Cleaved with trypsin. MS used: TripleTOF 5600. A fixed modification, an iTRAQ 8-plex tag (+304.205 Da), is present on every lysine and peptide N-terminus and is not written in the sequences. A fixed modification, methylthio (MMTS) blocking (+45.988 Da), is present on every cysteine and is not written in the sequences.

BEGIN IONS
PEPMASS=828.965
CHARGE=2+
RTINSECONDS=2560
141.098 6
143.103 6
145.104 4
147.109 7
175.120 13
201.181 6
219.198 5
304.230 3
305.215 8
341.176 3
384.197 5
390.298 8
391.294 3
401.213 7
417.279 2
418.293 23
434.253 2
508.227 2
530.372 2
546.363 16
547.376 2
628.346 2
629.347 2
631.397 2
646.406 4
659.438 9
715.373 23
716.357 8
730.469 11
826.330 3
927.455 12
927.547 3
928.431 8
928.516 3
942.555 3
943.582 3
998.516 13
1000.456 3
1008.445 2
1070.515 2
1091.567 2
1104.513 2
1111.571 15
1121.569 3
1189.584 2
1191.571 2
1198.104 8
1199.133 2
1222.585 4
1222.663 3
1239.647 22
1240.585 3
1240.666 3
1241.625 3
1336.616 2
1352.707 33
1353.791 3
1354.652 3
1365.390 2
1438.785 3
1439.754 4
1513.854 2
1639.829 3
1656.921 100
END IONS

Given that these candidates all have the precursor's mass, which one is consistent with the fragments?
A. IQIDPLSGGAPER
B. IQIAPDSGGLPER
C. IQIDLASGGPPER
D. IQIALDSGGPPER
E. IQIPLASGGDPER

Option B: IQIAPDSGGLPER. Series b and y, matched ions: 8 for A, 13 for B, 8 for C, 10 for D and 8 for E.

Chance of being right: 99%
Marked peaks: y1 (175.12), a1 (390.30), y3 (401.21), b1 (418.29), b2 (546.36), y6 (628.35), b3 (659.44), y7 (715.37), b4 (730.47), y9 (927.46), b6 (942.56), y11 (1111.57), y12-NH3 (1222.59), y12 (1239.65), b11 (1353.79), parent (1656.92)